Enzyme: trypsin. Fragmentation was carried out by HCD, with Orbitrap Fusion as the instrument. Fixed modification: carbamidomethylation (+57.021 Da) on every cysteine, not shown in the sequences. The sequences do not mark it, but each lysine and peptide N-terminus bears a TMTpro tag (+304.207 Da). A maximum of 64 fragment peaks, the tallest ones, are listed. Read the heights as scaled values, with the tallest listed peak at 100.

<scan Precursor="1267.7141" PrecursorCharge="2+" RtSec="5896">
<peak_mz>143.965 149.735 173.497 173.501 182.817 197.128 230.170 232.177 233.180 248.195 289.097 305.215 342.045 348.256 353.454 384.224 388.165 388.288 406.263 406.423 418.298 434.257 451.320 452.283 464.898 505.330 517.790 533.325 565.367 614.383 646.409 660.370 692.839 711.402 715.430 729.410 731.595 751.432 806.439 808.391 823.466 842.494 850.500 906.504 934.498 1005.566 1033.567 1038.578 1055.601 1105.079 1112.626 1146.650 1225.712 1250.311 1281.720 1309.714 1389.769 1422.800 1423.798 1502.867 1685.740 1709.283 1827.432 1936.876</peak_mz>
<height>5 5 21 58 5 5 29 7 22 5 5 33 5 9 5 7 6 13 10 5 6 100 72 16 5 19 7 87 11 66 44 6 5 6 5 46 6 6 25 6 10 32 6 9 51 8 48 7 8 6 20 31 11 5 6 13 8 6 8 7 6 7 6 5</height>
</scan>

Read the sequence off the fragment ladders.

A precursor at m/z 1267.7141 with charge 2+ means a neutral mass of 2533.414 Da.

Take water plus a proton (19.018) as the start and read the y series from the C-terminus:
y1 451.320: +432.302 = K(+304.21)
y2 614.383: +163.063 = Y
y3 729.410: +115.027 = D
y4 842.494: +113.084 = L/I
y6 1055.601: +213.107 = maybe G + R, or N + V; order not shown
y7 1112.626: +57.025 = G
y8 1225.712: +113.086 = L/I
Remaining mass between the last y ion and MH+: 1308.71 = a gap that this step does not resolve

b ladder (N-terminus first), start = proton (1.007):
b1 434.257: +433.250 = E with the terminal +304.21
b2 533.325: +99.068 = V
b3 646.409: +113.084 = L/I
b4 806.439: +160.030 = C(+57.02)
b5 934.498: +128.059 = Q
b6 1033.567: +99.069 = V
b7 1146.650: +113.083 = L/I
b8 1309.714: +163.064 = Y
b9 1422.800: +113.086 = L/I

The steps fix EVLCQVLYLG{213.107}LDYK, where a mass stands for residues that they leave open. Leu and Ile weigh the same, so both are written L.

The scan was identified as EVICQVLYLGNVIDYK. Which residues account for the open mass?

The gap of 213.107 is NV, calculated 213.111.
Whole peptide: calculated 2533.411 Da, measured 2533.414.

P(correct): 99%
Annotated peaks: 289.097 = int. CQ; 305.215 = intact tag; 384.224 = int. LGNV; 388.165 = int. CQV; 406.263 = a(1); 434.257 = b(1); 451.320 = y(1); 505.330 = a(2); 533.325 = b(2); 614.383 = y(2); 646.409 = b(3); 711.402 = y(3)-H2O; 729.410 = y(3); 751.432 = y(10)²⁺; 806.439 = b(4); 842.494 = y(4); 906.504 = a(5); 934.498 = b(5); 1005.566 = a(6); 1033.567 = b(6); 1038.578 = y(6)-NH3; 1055.601 = y(6); 1112.626 = y(7); 1146.650 = b(7); 1225.712 = y(8); 1281.720 = a(8); 1309.714 = b(8); 1422.800 = b(9); 1423.798 = b(9) iso1